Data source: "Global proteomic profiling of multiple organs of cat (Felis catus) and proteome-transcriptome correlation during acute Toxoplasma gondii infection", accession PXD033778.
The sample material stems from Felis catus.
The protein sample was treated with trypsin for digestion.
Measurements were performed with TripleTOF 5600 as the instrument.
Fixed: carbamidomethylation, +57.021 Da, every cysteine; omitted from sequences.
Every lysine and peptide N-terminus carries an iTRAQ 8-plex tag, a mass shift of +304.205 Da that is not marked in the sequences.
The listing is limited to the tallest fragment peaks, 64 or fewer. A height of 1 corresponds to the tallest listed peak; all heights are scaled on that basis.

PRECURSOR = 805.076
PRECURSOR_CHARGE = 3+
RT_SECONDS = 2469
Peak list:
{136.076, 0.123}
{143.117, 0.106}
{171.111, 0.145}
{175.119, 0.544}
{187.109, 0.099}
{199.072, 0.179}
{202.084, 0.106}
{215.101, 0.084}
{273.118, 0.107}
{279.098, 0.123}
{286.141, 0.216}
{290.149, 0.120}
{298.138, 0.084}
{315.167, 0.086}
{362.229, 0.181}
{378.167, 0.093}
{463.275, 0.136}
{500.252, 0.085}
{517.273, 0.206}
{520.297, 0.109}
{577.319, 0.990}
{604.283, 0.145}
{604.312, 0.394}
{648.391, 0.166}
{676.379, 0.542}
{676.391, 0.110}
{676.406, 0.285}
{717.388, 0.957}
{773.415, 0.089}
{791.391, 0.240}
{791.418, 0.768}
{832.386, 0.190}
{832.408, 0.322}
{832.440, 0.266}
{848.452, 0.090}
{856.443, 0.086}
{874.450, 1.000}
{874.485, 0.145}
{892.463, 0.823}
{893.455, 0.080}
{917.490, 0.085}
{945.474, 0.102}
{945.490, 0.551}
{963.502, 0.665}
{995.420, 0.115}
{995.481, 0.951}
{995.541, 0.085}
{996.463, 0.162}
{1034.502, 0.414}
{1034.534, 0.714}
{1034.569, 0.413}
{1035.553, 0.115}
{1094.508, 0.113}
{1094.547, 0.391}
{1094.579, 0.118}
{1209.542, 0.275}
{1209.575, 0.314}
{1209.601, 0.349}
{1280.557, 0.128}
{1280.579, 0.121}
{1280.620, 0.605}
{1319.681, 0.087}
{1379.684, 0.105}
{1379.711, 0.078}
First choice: GTGGVDTAAVADVYDISNIDR (near certain, 99%)
Theoretical neutral mass: 2412.2076 Da | Share of listed intensity explained: 70% | Source protein: Creatine kinase S-type, mitochondrial (CKMT2, A0ABI7Z3B1) | Protein positions: 355-375 | Species: Felis catus | Measured neutral mass: 2412.206 Da
Identified fragments: 874.450 [b7-H2O] | 577.319 [b4] | 717.388 [y6] | 995.481 [y8] | 892.463 [b7] | 791.418 [b6] | 1034.534 [b9] | 963.502 [b8] | 1280.620 [y11] | 945.490 [b8-H2O] | 175.119 [y1] | 604.312 [y5] | 1094.547 [y9] | 832.408 [y7] | 1209.575 [y10] | 286.141 [internal-VAD] | 517.273 [y4] | 362.229 [b1] | 171.111 [internal-AV] | 463.275 [b2] | 136.076 [Imm-Y] | 279.098 [internal-YD] | 290.149 [y2] | 676.391 [b5] | 520.297 [b3] | 273.118 [y2-NH3] | 143.117 [internal-AV-CO] | 1379.684 [y12] | 187.109 [internal-VD-CO] | 378.167 [internal-DVY] | 773.415 [b6-H2O] | 1319.681 [b12] | 315.167 [internal-ISN] | 500.252 [y4-NH3] | 215.101 [internal-VD]